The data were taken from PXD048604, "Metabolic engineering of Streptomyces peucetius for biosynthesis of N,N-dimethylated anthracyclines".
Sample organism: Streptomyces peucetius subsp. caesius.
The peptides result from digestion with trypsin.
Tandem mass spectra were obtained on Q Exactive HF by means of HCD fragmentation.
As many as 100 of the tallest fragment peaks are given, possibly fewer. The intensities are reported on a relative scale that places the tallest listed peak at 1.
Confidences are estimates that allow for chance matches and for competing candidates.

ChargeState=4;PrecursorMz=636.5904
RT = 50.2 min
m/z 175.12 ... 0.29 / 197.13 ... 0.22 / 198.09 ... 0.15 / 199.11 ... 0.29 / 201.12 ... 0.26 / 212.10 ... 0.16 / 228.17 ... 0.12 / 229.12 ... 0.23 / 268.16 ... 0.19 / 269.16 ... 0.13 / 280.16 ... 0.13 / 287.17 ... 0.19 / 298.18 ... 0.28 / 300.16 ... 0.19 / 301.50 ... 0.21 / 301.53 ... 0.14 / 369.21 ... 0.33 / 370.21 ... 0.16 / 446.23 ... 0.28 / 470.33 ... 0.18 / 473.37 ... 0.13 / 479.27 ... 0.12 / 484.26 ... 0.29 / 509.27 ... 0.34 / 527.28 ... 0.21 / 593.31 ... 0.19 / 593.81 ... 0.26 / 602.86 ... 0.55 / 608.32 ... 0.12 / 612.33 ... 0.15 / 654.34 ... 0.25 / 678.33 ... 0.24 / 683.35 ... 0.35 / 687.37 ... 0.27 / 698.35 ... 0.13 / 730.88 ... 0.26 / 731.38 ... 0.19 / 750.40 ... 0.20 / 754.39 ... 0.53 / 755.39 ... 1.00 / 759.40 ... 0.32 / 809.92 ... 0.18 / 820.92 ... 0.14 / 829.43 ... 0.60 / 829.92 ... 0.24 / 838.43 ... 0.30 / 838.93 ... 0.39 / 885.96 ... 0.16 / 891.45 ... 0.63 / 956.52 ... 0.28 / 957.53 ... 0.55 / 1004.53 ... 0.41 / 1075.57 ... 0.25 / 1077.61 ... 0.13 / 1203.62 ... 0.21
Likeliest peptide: TPVASALDLGTGSGIQALHAAQHATR
Reliability: firm
PTMs: none
Mass error: +2.9 ppm
Share of listed intensity explained: 76%
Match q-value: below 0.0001
Annotated peaks: 175.12 y1, 197.13 int PV, 199.11 b2, 201.12 int LD-CO, 229.12 int LD, 268.16 int PVA, 280.16 b3-H2O, 298.18 b3, 300.16 int ALD, 369.21 b4, 370.21 int GIQA, 446.23 y8^2+, 484.26 y4, 509.27 b6-H2O, 527.28 b6, 593.31 y11-H2O^2+, 593.81 y11-NH3^2+, 612.33 y5, 683.35 y6, 687.37 y13^2+, 730.88 y14^2+, 750.40 y15-H2O^2+, 754.39 y7, 755.39 b8, 759.40 y15^2+, 809.92 y16^2+, 829.43 y17-H2O^2+, 829.92 y17-NH3^2+, 838.43 y17^2+, 838.93 y17^2+ M+1, 885.96 y18-H2O^2+, 891.45 y8, 957.53 b21-H2O^2+, 1004.53 y9, 1075.57 y10, 1203.62 y11